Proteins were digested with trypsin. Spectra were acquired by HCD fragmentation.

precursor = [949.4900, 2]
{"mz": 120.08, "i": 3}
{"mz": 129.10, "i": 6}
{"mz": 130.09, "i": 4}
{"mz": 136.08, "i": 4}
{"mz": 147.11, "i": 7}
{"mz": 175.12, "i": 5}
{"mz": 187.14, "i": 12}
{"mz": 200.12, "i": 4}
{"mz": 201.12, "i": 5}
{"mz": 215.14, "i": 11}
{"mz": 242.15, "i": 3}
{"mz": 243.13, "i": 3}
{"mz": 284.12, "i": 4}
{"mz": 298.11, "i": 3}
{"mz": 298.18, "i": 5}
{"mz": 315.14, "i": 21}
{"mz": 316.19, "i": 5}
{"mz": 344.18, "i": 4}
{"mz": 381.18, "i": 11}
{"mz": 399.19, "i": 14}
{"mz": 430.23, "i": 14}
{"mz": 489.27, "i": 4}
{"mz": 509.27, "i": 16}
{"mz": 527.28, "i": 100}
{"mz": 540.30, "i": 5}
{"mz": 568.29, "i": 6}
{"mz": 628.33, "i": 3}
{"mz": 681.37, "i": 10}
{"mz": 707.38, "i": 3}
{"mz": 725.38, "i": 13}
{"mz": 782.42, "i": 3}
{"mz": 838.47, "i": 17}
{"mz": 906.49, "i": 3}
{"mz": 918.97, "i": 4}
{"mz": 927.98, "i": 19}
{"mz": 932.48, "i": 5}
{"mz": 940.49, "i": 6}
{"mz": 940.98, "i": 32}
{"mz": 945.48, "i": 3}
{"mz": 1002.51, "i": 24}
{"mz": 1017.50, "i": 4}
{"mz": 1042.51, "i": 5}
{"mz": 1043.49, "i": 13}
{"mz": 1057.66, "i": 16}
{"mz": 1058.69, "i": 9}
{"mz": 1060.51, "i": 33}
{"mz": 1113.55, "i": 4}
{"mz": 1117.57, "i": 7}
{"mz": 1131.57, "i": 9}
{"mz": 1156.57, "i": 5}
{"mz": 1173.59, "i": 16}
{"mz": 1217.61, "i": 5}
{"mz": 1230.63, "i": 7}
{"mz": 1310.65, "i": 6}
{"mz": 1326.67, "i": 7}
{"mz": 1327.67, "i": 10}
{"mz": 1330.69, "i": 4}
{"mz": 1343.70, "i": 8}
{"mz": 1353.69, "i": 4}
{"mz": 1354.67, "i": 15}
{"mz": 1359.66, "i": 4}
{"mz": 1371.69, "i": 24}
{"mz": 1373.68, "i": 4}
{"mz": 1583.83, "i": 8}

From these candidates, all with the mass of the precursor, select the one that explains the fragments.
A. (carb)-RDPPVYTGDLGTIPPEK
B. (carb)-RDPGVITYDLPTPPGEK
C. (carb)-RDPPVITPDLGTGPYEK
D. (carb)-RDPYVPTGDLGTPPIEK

Best fit: B
Series b and y, matched ions: 4 for A, 18 for B, 4 for C and 4 for D.

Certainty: 0.99
Fragment ions: y5 at 527.28; b9 at 1060.51; parent-NH3²⁺ at 940.98; b12 at 1371.69; b2 at 315.14; y8 at 838.47; y5-H2O at 509.27; b10 at 1173.59; b12-NH3 at 1354.67; y4 at 430.23; b9-NH3 at 1043.49; y7 at 725.38; int IT-CO at 187.14; int PPGE at 381.18; int IT at 215.14; b6 at 681.37; a12 at 1343.70; y15 at 1583.83; y1 at 147.11; y1-H2O at 129.10; parent-H2O²⁺ at 940.49; b5 at 568.29; y11 at 1217.61; b9-H2O at 1042.51; b10-NH3 at 1156.57; b1 at 200.12; y12 at 1330.69; y1-NH3 at 130.09; imm(Y) at 136.08; int PGE at 284.12; b12-H2O at 1353.69; y6 at 628.33; b8 at 945.48; y7-H2O at 707.38; b7 at 782.42; b2-NH3 at 298.11